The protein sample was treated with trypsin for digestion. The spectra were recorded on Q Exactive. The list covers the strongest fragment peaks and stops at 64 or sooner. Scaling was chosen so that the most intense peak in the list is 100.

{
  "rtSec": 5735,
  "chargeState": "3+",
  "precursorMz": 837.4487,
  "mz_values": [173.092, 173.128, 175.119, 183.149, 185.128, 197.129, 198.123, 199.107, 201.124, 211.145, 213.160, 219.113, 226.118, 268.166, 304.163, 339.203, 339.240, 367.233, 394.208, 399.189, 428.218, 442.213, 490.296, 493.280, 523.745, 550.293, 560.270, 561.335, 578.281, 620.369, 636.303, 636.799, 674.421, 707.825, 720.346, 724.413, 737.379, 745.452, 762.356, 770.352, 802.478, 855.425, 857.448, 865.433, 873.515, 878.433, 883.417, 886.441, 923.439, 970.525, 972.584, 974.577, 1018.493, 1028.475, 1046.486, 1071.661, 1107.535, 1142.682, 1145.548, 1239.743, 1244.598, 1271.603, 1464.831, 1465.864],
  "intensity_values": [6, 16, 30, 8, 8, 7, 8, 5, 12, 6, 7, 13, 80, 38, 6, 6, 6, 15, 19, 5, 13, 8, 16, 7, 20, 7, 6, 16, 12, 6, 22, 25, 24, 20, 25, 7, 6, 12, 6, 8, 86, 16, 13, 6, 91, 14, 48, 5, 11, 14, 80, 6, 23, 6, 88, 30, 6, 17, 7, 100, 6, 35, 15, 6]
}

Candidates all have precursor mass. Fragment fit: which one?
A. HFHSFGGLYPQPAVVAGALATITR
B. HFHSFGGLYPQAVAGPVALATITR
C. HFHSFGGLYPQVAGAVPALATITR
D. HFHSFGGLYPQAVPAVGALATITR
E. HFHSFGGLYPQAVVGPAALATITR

Selected: A, HFHSFGGLYPQPAVVAGALATITR.

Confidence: secure
Fragment annotation:
* 1239.743 = y13
* 873.515 = y9
* 1046.486 = b9
* 802.478 = y8
* 972.584 = y10
* 226.118 = internal PQ
* 883.417 = b8
* 268.166 = internal PAV
* 1271.603 = b11
* 1071.661 = y11
* 175.119 = y1
* 636.799 = b11++ iso1
* 720.346 = b13++
* 674.421 = y6
* 1018.493 = a9
* 636.303 = b11++
* 523.745 = b9++
* 394.208 = internal PQPA
* 1142.682 = y12
* 855.425 = a8
* 490.296 = y4
* 561.335 = y5
* 1464.831 = y15
* 367.233 = internal PAVV
* 745.452 = y7
* 198.123 = internal PQ-CO
* 442.213 = b8++
* 185.128 = internal AL
* 724.413 = y15-NH3++
* 493.280 = internal PQPAV
* 173.092 = internal AT
* 620.369 = y13++
* 1028.475 = b9-H2O